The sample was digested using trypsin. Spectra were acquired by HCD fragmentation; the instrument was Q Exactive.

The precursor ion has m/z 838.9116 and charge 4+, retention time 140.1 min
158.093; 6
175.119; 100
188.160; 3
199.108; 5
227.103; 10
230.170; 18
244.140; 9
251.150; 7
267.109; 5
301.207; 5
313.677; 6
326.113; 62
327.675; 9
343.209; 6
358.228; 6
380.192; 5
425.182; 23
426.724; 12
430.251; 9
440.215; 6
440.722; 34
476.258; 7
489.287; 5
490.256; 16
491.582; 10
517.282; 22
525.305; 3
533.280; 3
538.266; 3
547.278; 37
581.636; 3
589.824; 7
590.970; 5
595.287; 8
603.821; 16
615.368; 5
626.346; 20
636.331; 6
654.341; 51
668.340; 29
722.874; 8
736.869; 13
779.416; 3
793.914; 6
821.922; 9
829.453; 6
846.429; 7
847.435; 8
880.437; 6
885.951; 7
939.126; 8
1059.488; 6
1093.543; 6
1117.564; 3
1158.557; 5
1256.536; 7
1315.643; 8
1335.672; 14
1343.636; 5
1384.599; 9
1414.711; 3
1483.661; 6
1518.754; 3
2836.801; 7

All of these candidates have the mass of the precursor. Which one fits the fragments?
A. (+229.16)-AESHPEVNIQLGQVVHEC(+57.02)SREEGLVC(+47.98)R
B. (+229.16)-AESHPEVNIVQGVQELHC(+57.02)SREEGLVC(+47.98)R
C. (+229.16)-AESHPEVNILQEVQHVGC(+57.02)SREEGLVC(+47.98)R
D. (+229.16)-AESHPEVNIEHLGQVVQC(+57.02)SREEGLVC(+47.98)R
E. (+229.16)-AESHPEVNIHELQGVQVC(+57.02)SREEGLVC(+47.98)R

D, namely (+229.16)-AESHPEVNIEHLGQVVQC(+57.02)SREEGLVC(+47.98)R. Matched b and y fragment ions: 18 for A, 18 for B, 18 for C, 27 for D and 23 for E.

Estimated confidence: 90%
Assigned peaks: 175.119: y1, 326.113: y2, 425.182: y3, 538.266: y4, 595.287: y5, 1256.536: y10, 1384.599: y11, 1483.661: y12, 301.207: b1, 430.251: b2, 517.282: b3, 654.341: b4, 327.675: b4 2+, 880.437: b6, 440.722: b6 2+, 490.256: b7 2+, 1093.543: b8, 547.278: b8 2+, 603.821: b9 2+, 1335.672: b10, 668.340: b10 2+, 736.869: b11 2+, 491.582: b11 3+, 821.922: b13 2+, 885.951: b14 2+, 590.970: b14 3+, 939.126: b23 3+, 158.093: y1-NH3, 636.331: b4-H2O, 489.287: a3, 626.346: a4, 199.108: int PE-CO, 227.103: int PE, 244.140: int SR, 251.150: int HL, 267.109: int EH, 380.192: int IEH, 440.215: int PEVN, 230.170: tag ion